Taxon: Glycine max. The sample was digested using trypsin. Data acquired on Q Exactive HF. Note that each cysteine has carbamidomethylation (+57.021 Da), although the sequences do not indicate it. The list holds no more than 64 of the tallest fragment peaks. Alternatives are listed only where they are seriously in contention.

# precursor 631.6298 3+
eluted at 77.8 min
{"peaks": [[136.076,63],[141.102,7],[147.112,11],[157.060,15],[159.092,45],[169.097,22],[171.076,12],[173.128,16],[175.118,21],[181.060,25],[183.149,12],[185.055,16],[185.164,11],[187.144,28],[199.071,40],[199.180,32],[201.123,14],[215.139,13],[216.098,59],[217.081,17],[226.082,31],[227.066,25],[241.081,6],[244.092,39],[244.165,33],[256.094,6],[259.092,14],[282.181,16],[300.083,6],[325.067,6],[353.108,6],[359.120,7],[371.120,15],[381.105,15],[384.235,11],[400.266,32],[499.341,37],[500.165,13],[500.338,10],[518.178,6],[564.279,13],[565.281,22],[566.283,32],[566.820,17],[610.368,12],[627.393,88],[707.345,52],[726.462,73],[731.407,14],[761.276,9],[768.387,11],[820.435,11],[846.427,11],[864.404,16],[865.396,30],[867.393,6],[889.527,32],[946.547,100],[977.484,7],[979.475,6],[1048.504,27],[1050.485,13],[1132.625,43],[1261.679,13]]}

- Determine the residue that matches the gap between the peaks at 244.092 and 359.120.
  The match is aspartate (D): gap 115.028, residue mass 115.027.

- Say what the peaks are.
  147.112 y1 +K, 244.165 y2 +P, 400.266 y3 +R, 627.393 y5 +QV, 726.462 y6 +V, 889.527 y7 +Y, 946.547 y8 +G, 1132.625 y9 +W, 566.820 y9++, 1261.679 y10 +E, 244.092 b2 +NE, 359.120 b3 +D, 610.368 y5-NH3, 226.082 b2-H2O, 227.066 b2-NH3, 216.098 a2, 199.071 internal SE-H2O, 217.081 internal SE, 241.081 internal EE-H2O, 259.092 internal EE, 384.235 internal QVR, 136.076 Y immonium, 159.092 W immonium

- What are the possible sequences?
  NEDGSEEWGYVQVRPK 0.99

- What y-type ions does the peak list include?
  y1, y2, y3, y5, y6, y7, y8, y9 and y10.